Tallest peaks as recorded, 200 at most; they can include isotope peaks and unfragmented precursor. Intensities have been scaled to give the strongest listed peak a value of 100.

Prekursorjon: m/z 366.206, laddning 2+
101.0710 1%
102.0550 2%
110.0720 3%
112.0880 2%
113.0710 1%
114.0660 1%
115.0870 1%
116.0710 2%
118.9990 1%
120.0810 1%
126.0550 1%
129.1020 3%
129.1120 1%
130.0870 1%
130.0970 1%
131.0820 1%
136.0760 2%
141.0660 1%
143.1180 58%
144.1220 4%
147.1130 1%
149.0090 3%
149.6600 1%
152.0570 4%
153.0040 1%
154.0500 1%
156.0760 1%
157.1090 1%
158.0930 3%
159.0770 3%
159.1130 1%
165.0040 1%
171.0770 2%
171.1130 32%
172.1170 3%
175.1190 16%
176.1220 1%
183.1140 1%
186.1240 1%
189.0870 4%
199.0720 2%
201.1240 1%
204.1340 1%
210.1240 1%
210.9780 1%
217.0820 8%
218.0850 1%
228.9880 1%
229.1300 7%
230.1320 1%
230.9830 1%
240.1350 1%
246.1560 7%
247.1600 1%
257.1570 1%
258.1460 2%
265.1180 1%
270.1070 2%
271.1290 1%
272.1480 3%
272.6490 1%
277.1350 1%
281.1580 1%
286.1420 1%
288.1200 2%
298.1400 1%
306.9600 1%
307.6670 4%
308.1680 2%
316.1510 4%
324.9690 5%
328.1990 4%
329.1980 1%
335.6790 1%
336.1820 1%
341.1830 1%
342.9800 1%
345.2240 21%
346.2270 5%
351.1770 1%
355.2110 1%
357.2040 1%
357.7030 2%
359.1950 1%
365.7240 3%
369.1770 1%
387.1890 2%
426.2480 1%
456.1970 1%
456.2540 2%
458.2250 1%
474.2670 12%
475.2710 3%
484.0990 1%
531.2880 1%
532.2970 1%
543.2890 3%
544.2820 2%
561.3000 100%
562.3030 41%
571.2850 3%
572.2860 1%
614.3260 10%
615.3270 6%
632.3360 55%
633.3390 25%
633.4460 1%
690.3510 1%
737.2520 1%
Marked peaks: 102.06 (immonium E), 112.09 (immonium R-NH3), 129.11 (immonium R), 131.08 (int. AS-CO), 141.07 (int. AS-H2O), 143.12 (a2), 144.12 (a2 M+1), 157.11 (y1-H2O), 158.09 (y1-NH3), 159.08 (int. AS), 171.11 (b2), 172.12 (b2 M+1), 175.12 (y1), 176.12 (y1 M+1), 189.09 (int. SE-CO), 199.07 (int. SE-H2O), 217.08 (int. SE), 218.09 (int. SE M+1), 229.13 (y2-NH3), 230.13 (y2-NH3 M+1), 240.14 (b3-H2O), 246.16 (y2), 247.16 (y2 M+1), 258.15 (b3), 270.11 (int. ASE-H2O), 272.15 (y5-H2O²⁺), 272.65 (y5-H2O²⁺ M+1), 288.12 (int. ASE), 298.14 (int. SEV-H2O), 307.67 (y6-H2O²⁺), 308.17 (y6-H2O²⁺ M+1), 316.15 (int. SEV), 328.20 (y3-NH3), 345.22 (y3), 346.23 (y3 M+1), 357.20 (precursor-H2O²⁺), 359.20 (a4), 369.18 (b4-H2O), 387.19 (b4), 456.25 (y4-H2O), 474.27 (y4), 475.27 (y4 M+1), 543.29 (y5-H2O), 561.30 (y5), 562.30 (y5 M+1), 614.33 (y6-H2O), 615.33 (y6-H2O M+1), 632.34 (y6), 633.34 (y6 M+1)
Best hit: VASEVAR, confident, 99%
Formula: C30H54N10O11
Matched intensity: 87%
Bonds covered: 6 of 6
Observed mass: 730.397 Da
Order not fixed by the main ion series: none

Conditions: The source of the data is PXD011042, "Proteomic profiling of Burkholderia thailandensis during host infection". Species listed for the study: Homo sapiens and Burkholderia thailandensis. Experimental condition: extract: total lysate (input); fraction: gel band 10. Digestion was done with trypsin. The spectra were recorded on Q Exactive.